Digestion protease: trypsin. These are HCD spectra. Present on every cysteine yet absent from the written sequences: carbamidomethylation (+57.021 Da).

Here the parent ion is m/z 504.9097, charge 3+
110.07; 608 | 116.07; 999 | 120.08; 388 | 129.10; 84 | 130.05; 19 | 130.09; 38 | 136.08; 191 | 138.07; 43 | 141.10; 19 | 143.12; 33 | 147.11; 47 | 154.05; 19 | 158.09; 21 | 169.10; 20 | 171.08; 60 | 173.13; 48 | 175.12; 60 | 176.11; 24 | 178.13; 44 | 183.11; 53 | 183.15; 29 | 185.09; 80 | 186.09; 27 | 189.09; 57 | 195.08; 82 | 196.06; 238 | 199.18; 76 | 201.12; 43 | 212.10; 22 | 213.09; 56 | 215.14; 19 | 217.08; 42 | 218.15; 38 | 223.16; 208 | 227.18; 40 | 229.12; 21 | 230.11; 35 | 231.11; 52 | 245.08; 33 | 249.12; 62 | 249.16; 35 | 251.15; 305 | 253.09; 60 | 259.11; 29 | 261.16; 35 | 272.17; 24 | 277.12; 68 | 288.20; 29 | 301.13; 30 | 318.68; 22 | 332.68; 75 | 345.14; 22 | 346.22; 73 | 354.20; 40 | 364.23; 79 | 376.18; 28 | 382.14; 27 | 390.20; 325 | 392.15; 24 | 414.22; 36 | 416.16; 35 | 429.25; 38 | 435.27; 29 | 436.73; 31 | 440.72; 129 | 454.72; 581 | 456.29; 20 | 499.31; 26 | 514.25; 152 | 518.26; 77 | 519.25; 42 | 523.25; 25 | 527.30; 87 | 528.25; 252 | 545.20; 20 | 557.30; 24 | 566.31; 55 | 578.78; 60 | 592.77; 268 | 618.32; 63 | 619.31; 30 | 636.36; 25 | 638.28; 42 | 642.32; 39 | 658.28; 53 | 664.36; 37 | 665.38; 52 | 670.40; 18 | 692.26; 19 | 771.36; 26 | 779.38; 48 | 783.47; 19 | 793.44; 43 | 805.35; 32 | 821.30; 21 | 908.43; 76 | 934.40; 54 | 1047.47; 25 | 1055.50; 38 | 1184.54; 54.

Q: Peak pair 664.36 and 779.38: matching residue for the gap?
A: Observed difference: 115.02. Matching residue: aspartate (D). Residue mass: 115.03.

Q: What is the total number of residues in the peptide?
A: Peptide length = 12 residues.

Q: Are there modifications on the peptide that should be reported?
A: No, nothing to report.

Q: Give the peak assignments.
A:
110.07 H immonium
116.07 y1
120.08 F immonium
136.08 Y immonium
199.18 LI-CO internal
201.12 EV-CO internal
212.10 y2-H2O
213.09 y2-NH3
217.08 DE-CO internal
223.16 a2
227.18 LI internal
229.12 EV internal
230.11 y2
245.08 DE internal
249.12 EF-CO internal
251.15 b2
253.09 HD internal
259.11 EF-H2O internal
277.12 EF internal
301.13 YH internal
332.68 b5²⁺
346.22 b3-H2O
364.23 b3
376.18 FEV internal
382.14 HDE internal
390.20 b6²⁺
392.15 DEF internal
414.22 IYH internal
416.16 YHD internal
454.72 b7²⁺
499.31 a4
527.30 b4
528.25 b8²⁺
545.20 YHDE internal
592.77 b9²⁺
664.36 b5
779.38 b6
908.43 b7
1055.50 b8
1184.54 b9

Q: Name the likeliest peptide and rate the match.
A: HLIYHDEFEVNP
Posterior probability: 99%
Lower-ranked matches: none found

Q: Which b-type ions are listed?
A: b2, b3, b4, b5, b6, b7, b8 and b9.

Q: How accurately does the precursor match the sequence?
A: The m/z calculates to 504.9088, so the error is +1.8 ppm.

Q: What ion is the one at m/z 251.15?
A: Identity of m/z 251.15: b2 - the first 2 residues (HL), charge 1+.